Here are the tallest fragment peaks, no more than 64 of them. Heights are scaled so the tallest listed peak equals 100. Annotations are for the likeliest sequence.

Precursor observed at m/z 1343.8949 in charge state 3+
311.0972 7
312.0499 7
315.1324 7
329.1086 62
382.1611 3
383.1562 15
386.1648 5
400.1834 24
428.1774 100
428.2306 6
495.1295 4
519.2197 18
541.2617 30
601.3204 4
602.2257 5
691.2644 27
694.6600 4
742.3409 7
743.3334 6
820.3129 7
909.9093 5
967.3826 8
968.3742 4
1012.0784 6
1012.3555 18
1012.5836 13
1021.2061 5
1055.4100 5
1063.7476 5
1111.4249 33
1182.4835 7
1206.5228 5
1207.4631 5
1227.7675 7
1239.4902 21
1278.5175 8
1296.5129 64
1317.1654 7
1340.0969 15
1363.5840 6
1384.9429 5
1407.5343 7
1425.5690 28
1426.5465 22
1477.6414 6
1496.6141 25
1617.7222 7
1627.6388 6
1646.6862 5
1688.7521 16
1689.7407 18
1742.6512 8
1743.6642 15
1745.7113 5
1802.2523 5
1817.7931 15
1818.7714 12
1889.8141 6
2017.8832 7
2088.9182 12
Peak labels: 382.16 is y3 | 519.22 is y4 | 691.26 is y6 | 820.31 is y7 | 967.38 is y8 | 1111.42 is y10 | 1182.48 is y11 | 1239.49 is y12 | 1296.51 is y13 | 1425.57 is y14 | 1496.61 is y15 | 1627.64 is y16 | 1742.65 is y17 | 329.11 is b3 | 428.18 is b4 | 541.26 is b5 | 742.34 is b7 | 1617.72 is b14 | 1688.75 is b15 | 1817.79 is b16 | 2017.88 is b18 | 2088.92 is b19 | 1278.52 is y13-H2O | 1407.53 is y14-H2O | 311.10 is b3-H2O | 400.18 is a4 | 315.13 is int(AQD) | 386.16 is int(AAQD) | 1743.66 is y17 isotope
Likeliest peptide: [Formyl]-GENVINSQFEEDRAAEAEAAQDMAEGGAGSFEGDHYEA
Conf.: 85%
Mods: formylation on the N-terminus | Formula: C166H241N47O69S | Monoisotopic mass: 4028.6515 Da | Intensity explained: 71% | Protein match: Large ribosomal subunit protein bL9 (rplI, B8GVN4) | Protein's organism: Caulobacter vibrioides | Neutral mass: 4028.663 Da

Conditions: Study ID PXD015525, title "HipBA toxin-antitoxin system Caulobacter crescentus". Source species: Caulobacter vibrioides NA1000. Sample conditions: strain: NA1000; material: cells; genotype: wild type; time: exponential phase; medium: PYE; extract: SCX fraction, IMAC phosphopeptide enrichment. The digestion used trypsin. Run on Q Exactive, fragmented with HCD.